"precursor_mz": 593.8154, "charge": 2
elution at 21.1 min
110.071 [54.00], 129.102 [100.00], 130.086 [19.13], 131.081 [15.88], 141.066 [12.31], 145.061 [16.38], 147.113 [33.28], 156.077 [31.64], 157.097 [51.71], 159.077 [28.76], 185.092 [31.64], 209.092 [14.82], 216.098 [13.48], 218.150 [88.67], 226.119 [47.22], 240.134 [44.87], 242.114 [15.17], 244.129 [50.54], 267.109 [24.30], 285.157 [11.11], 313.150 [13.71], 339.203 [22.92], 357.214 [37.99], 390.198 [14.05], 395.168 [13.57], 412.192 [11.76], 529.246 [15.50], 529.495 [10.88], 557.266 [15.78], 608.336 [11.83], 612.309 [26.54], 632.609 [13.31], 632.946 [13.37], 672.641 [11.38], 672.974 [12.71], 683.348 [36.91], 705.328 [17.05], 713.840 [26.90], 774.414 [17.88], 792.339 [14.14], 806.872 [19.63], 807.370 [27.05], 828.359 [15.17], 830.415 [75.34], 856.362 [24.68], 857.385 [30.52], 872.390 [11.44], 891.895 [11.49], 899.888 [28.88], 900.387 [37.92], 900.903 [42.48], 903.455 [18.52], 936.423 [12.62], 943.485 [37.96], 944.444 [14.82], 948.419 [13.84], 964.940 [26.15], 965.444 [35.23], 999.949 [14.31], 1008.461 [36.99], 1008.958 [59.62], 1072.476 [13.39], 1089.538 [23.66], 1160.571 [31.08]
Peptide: DKIFASIQQH [confident, 99%]
Modified residues: none
Elemental formula: C53H83N15O16
Monoisotopic mass: 1185.6142 Da
Cleavages seen: 6 of 9
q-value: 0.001
Protein: Uncharacterized protein (Amuc_1188, B2URC8)
Organism: Akkermansia muciniphila
Neutral mass: 1185.616 Da
Peptide ends: one end was not made by the enzyme
What each peak is:
- H immonium, 110.071
- y(1), 156.077
- b(2)-H2O, 226.119
- b(2), 244.129
- y(2)-NH3, 267.109
- b(3)-H2O, 339.203
- b(3), 357.214
- y(3)-NH3, 395.168
- y(3), 412.192
- y(5), 612.309
- y(6), 683.348
- y(7), 830.415

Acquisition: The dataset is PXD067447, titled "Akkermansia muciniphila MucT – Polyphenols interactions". Biological source: Akkermansia muciniphila ATCC BAA-835. Conditions of this sample: strain: MucT (ATCC BAA-835); material: cells; medium: basal medium; treatment: vehicle control; time: 12 h. Enzyme: trypsin. Recorded with HCD fragmentation (instrument: Orbitrap Exploris 480).